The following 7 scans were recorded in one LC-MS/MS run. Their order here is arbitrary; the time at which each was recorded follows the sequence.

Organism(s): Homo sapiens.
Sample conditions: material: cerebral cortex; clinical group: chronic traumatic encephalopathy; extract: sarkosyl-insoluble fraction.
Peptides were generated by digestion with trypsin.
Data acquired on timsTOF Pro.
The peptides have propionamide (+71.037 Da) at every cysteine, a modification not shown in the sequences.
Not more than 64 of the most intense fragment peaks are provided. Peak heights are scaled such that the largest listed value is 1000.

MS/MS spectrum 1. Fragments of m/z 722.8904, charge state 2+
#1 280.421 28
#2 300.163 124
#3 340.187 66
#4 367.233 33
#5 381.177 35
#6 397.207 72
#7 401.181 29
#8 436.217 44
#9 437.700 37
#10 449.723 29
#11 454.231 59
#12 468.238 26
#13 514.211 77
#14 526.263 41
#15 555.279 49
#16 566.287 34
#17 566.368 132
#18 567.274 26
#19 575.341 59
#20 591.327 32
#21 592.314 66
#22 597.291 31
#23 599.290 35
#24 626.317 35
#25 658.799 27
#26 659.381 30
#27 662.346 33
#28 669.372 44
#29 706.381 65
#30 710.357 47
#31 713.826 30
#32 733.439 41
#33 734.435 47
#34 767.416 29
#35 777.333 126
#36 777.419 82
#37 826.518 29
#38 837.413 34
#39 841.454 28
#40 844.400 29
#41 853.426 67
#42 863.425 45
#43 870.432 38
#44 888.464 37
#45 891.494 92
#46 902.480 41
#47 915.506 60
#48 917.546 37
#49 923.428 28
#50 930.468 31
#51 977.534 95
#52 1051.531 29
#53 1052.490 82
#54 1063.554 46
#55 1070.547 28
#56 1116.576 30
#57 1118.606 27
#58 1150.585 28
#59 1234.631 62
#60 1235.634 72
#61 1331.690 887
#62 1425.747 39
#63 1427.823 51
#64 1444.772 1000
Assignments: 340.187 b3; 397.207 b4; 468.238 b5; 555.279 b6; 575.341 y5; 706.381 y6; 777.419 y7; 870.432 b9; 977.534 y9; 1070.547 b11; 1234.631 y12; 1235.634 y12 isotope; 1331.690 y13; 1444.772 parent
Matches: {"IPEGASLAMSLIDK": "99%"}
Recorded at 79.2 min

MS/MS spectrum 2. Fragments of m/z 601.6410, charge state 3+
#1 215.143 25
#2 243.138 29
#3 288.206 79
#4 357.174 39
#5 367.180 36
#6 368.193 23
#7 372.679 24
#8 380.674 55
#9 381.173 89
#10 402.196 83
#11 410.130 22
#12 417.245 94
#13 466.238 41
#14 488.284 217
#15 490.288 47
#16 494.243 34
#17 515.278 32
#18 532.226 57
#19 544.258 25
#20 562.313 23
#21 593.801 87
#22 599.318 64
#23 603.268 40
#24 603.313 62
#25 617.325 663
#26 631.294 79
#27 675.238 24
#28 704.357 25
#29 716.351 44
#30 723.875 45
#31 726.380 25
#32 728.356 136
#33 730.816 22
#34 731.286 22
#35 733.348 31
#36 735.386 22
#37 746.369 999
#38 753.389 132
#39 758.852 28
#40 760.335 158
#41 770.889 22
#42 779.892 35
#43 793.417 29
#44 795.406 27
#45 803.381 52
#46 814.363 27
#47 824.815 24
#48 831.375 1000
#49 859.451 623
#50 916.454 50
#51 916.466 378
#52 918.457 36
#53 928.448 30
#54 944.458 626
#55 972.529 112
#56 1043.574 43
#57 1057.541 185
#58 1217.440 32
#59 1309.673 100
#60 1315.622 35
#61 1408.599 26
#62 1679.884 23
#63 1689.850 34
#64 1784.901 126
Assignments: 288.206 y2; 357.174 b3; 380.674 b6 2+; 417.245 y3; 466.238 a4; 488.284 y4; 494.243 b4; 532.226 int(QHHE); 593.801 b10 2+; 599.318 y5-H2O; 617.325 y5; 631.294 b5; 723.875 y12 2+; 728.356 y6-H2O; 746.369 y6; 760.335 b6; 803.381 a7; 831.375 b7; 859.451 y7; 916.466 a8; 944.458 b8; 972.529 y8; 1043.574 y9; 1057.541 b9; 1309.673 y11; 1315.622 b11
Matches: {"DLQHHEAIIEEAEIR": "99%"}
Recorded at 44.5 min

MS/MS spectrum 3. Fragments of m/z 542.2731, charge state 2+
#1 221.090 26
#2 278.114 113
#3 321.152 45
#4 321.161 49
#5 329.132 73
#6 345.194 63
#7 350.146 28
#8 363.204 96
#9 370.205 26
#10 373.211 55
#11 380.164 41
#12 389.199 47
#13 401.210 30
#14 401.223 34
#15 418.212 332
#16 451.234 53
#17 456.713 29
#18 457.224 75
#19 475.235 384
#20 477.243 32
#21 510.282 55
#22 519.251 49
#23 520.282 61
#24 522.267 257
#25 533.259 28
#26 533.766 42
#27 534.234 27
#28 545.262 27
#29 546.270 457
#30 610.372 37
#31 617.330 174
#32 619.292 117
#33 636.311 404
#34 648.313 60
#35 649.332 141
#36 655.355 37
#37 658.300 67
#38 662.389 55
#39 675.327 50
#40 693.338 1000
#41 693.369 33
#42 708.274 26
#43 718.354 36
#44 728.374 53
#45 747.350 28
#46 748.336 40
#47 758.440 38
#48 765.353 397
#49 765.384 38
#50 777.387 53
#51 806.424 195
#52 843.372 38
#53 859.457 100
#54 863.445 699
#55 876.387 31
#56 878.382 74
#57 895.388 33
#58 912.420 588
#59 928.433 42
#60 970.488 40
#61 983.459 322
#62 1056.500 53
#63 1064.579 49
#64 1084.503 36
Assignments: 221.090 b2; 278.114 b3; 321.161 y2; 418.212 y3; 457.224 y4-H2O; 475.235 y4; 533.259 parent-H2O 2+; 546.270 y5; 648.313 b7-H2O; 693.338 y6; 806.424 y7; 863.445 y8
Matches: {"GYGLFAGPCK": "99%"}
Recorded at 46.4 min

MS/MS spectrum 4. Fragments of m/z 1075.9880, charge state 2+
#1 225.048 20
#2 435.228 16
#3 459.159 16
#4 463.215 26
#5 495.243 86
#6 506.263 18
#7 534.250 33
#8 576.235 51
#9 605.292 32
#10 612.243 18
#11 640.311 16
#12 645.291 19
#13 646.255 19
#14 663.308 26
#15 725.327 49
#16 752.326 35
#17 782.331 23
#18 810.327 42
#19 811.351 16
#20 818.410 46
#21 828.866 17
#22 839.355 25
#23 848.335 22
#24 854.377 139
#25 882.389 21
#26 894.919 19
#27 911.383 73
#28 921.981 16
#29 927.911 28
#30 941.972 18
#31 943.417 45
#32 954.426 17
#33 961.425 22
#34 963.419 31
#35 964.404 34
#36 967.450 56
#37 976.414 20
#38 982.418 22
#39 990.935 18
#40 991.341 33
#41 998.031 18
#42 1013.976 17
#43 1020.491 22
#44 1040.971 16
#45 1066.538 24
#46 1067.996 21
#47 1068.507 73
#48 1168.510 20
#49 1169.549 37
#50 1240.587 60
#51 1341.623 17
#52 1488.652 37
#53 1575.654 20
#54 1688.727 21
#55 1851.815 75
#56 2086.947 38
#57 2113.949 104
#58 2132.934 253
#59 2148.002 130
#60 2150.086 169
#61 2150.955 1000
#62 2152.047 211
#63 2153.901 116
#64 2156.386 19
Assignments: 463.215 b4; 495.243 y5; 506.263 a5; 534.250 b5; 645.291 b6-H2O; 663.308 b6; 725.327 y7; 782.331 a7; 810.327 b7; 854.377 y8; 911.383 b8; 954.426 a9; 964.404 b9-H2O; 967.450 y9; 982.418 b9; 990.935 y18 2+; 1068.507 y10; 1169.549 y11; 1240.587 y12; 1341.623 y13; 1488.652 y14; 1688.727 y16; 1851.815 y17; 2150.955 parent
Matches: {"GLEYAEM[+15.9949]TATTLETESSSSK": "99%"}
Recorded at 58.2 min

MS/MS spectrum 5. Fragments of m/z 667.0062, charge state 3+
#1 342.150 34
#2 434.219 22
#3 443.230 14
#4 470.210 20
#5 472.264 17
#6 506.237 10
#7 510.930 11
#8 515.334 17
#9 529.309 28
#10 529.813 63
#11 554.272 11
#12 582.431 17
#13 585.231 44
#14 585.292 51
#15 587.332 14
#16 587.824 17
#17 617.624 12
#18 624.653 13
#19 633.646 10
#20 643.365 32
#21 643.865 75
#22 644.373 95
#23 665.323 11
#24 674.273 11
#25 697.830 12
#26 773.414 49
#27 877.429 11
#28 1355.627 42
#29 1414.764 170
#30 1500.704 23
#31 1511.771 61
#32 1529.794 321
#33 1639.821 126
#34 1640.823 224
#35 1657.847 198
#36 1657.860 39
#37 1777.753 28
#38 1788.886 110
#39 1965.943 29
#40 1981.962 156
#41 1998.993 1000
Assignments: 342.150 b3; 470.210 b4; 515.334 y4; 529.309 y8 2+; 585.231 b5; 643.365 y10 2+; 644.373 y5; 773.414 y6; 1355.627 b11; 1414.764 y11; 1511.771 y12-H2O; 1529.794 y12; 1640.823 y13-NH3; 1657.847 y13; 1788.886 y14; 1998.993 parent
Matches: {"[-17.0265]-QVMQDELDRKEEQVLR": "99%"}
Recorded at 53.8 min

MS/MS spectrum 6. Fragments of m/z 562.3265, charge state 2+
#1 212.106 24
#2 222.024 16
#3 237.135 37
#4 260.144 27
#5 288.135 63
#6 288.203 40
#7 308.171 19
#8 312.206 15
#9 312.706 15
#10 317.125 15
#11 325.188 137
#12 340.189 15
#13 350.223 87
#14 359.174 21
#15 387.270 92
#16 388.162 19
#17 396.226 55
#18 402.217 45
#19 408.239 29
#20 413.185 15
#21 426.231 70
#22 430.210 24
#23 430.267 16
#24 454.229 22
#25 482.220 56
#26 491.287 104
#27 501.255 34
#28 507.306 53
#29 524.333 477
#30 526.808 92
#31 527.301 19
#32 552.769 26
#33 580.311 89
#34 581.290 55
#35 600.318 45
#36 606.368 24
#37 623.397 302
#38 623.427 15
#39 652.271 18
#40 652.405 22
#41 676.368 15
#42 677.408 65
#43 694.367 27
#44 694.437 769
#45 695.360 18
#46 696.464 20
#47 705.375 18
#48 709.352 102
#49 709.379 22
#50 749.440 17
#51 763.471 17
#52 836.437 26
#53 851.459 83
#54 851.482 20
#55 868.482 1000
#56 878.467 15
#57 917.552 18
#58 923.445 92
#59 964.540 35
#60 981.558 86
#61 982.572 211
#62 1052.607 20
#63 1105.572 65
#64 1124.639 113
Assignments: 237.135 int(VH); 288.203 y2; 308.171 int(AVH); 312.206 y5 2+; 359.174 int(ALC); 387.270 y3; 402.217 a4; 426.231 y7-NH3 2+; 430.210 b4; 482.220 int(CAVH); 491.287 y8 2+; 501.255 b5; 507.306 y4-NH3; 524.333 y4; 526.808 y9 2+; 600.318 b6; 606.368 y5-NH3; 623.397 y5; 677.408 y6-NH3; 694.437 y6; 836.437 b8; 851.459 y7-NH3; 868.482 y7; 964.540 y8-NH3; 981.558 y8; 1052.607 y9
Matches: {"AALCAVHVIR": "99%"}
Recorded at 33.0 min

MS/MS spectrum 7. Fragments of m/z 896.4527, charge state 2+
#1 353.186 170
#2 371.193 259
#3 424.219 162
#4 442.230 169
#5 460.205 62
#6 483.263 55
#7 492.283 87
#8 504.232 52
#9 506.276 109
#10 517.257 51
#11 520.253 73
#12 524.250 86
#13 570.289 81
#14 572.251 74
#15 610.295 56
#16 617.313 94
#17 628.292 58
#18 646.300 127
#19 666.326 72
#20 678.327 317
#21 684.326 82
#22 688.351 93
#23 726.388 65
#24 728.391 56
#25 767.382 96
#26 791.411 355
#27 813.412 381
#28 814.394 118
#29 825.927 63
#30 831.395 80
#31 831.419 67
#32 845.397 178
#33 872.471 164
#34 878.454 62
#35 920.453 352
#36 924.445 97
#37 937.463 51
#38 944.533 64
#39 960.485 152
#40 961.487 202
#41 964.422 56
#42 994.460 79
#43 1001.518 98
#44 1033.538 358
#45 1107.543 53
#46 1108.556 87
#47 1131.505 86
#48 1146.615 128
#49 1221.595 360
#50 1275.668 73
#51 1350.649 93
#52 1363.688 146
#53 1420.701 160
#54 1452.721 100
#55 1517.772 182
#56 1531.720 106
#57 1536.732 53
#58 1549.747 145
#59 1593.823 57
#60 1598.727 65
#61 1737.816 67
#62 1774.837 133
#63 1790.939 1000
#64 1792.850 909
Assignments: 506.276 y4; 517.257 b6; 628.292 b7-H2O; 646.300 b7; 678.327 y6; 791.411 y7; 872.471 b9; 920.453 y8; 1001.518 b10; 1033.538 y9; 1146.615 y10; 1275.668 y11
Matches: {"AALSSSELLELGDSLMR": "90%"}
Likely interfering peptide: EIQAQNFFSSFTLMK [z=2] - 371.193 b3; 442.230 b4; 492.283 y4; 570.289 b5; 726.388 y6; 960.485 y8; 1221.595 y10; 1420.701 y12
Recorded at 94.7 min